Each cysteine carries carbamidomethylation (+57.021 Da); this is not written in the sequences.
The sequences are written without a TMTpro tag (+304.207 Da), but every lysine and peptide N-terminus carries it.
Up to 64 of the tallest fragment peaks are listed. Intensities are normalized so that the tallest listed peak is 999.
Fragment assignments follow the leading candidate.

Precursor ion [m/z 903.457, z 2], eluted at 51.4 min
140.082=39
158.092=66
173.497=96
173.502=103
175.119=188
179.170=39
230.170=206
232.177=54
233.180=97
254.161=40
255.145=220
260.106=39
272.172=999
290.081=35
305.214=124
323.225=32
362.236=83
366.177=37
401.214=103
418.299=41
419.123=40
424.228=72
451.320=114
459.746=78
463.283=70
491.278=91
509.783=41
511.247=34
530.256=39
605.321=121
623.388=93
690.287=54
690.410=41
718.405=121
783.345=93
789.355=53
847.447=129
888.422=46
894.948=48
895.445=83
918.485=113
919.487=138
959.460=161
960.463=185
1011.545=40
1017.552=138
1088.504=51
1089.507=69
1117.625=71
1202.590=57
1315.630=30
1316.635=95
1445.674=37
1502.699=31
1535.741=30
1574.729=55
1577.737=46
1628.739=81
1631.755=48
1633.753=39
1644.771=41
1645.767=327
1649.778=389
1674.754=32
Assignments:
y1 175.119
y2 272.172
y3 401.214
y4 530.256
y5 690.287
y6 789.355
y7 888.422
y8 959.460
y9 1088.504
y11 1315.630
b1 362.236
b2 491.278
b3 605.321
b4 718.405
b5 847.447
b6 918.485
b7 1017.552
y1-NH3 158.092
y2-H2O 254.161
y2-NH3 255.145
a2 463.283
a4 690.410
precursor-NH3++ 894.948
internal VC 260.106
internal CE 290.081
internal CEE 419.123
intact tag 305.214
precursor-NH3++ 13C 895.445
y8 13C 960.463
y9 13C 1089.507
Top candidate: GENLEAVVCEEPR (99%)
Modified residues: only the fixed ones | Formula: C69[13C]7H125N19[15N]2O27S | Order not shown by the fragments: none

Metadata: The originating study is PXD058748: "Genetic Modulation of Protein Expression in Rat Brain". The sample material stems from Rattus norvegicus. Sample conditions: material: whole brain. Cleaved with trypsin. The spectra come from Orbitrap Fusion, and fragmentation was by HCD.